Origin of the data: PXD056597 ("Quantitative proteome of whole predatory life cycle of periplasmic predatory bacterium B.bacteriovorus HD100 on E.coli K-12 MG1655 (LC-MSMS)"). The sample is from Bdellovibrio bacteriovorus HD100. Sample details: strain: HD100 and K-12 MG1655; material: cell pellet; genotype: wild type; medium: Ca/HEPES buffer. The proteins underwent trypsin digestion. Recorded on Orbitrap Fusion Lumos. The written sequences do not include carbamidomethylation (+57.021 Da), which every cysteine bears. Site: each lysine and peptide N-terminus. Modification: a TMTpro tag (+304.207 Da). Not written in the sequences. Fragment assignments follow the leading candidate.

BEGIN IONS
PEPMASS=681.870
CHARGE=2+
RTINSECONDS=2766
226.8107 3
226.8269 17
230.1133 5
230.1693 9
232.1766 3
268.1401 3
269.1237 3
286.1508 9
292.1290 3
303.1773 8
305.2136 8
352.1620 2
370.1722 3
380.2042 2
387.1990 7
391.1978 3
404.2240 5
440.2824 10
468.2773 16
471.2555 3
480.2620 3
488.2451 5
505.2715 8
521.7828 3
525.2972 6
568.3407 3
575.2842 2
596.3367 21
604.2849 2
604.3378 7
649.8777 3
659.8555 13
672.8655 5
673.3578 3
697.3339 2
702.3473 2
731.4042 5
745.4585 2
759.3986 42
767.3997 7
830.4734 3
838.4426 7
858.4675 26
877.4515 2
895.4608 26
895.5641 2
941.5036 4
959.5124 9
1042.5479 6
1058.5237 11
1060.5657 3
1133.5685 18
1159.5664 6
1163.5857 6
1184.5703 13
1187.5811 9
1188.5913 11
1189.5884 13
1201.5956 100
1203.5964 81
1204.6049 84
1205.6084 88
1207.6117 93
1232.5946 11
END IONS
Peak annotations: y2 +QR 303.1773; y3 +T 404.2240; y4 +T 505.2715; y5 +V 604.3378; y6 +Y 767.3997; y7 +A 838.4426; y8 +G 895.4608; b1 +Y 468.2773; b2 +G 525.2972; b3 +A 596.3367; b4 +Y 759.3986; b5 +V 858.4675; b6 +T 959.5124; b7 +T 1060.5657; y2-NH3 286.1508; y3-NH3 387.1990; y4-NH3 488.2451; y8-H2O 877.4515; b6-H2O 941.5036; b7-H2O 1042.5479; a1 440.2824; a3 568.3407; a4 731.4042; a5 830.4734; parent-H2O²⁺ 672.8655; parent-NH3²⁺ 673.3578; GAY internal 292.1290; GAYV internal 391.1978; whole tag 305.2136
Likeliest peptide: YGAYVTTQR (almost certain)
Mods: only the fixed ones | Theoretical neutral mass: 1361.7264 Da | Cleavages seen: 7 of 8 | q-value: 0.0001